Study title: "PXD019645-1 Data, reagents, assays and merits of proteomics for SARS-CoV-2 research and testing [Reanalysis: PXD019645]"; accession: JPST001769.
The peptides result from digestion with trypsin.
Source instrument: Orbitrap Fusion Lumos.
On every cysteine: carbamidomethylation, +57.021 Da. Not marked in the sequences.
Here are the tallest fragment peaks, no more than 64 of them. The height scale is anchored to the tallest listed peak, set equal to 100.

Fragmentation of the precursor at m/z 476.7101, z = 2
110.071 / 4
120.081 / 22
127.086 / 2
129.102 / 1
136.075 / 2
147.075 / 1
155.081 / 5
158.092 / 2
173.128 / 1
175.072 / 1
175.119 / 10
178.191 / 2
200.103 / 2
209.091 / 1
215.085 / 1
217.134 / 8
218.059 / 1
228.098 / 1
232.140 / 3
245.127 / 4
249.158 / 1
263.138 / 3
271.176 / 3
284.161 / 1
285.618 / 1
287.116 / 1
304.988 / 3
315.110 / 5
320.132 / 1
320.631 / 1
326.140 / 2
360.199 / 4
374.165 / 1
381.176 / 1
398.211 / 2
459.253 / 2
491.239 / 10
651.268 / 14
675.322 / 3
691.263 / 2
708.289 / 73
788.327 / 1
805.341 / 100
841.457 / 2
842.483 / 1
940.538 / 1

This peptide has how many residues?
Residue count: 8.

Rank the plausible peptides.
{"FPGCMQGR": "99%"}

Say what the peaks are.
175.119 is y1+, 232.140 is y2+, 360.199 is y3+, 491.239 is y4+, 651.268 is y5+, 326.140 is y5++, 708.289 is y6+, 805.341 is y7+, 245.127 is b2+, 158.092 is y1-NH3+, 691.263 is y6-NH3+, 217.134 is a2+, 127.086 is internal PG-CO, 155.081 is internal PG, 218.059 is internal GC, 315.110 is internal PGC, 120.081 is imm(F)

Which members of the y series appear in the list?
y1, y2, y3, y4, y5, y6 and y7.